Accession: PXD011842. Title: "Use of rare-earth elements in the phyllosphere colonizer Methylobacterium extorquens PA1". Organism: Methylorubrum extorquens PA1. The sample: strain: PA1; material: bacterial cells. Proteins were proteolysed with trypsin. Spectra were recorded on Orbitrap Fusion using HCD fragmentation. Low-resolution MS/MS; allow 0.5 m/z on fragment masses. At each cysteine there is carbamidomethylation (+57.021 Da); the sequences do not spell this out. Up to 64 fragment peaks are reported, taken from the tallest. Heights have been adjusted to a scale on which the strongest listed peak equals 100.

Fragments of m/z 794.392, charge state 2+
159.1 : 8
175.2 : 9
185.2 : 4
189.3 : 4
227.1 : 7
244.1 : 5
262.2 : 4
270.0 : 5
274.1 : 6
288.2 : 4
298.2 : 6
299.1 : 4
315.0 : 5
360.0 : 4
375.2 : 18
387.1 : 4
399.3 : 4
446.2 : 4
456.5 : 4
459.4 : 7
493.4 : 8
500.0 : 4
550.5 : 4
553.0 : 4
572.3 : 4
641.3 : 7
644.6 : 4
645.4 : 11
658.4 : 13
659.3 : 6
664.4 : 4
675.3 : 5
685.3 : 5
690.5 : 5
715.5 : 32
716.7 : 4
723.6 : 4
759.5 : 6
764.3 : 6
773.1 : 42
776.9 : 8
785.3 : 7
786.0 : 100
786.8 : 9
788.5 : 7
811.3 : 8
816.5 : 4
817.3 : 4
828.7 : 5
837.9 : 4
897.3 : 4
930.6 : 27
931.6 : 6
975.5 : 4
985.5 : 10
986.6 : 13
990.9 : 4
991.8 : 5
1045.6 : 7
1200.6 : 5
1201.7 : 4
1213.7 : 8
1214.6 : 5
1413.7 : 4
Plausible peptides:
1. [Carbamyl]-DRVEDLAANADLSR (85%)
2. other (15%)
Intensity explained: 29% | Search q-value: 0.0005
Fragment ions:
159.1	b1
175.2	y1
262.2	y2
298.2	b2-NH3
375.2	y3
641.3	b5-NH3
658.4	b5
659.3	b5 M+1
675.3	y6
715.5	y13^2+
930.6	y9
931.6	y9 M+1
1045.6	y10
1213.7	b11
1214.6	b11 M+1
1413.7	b13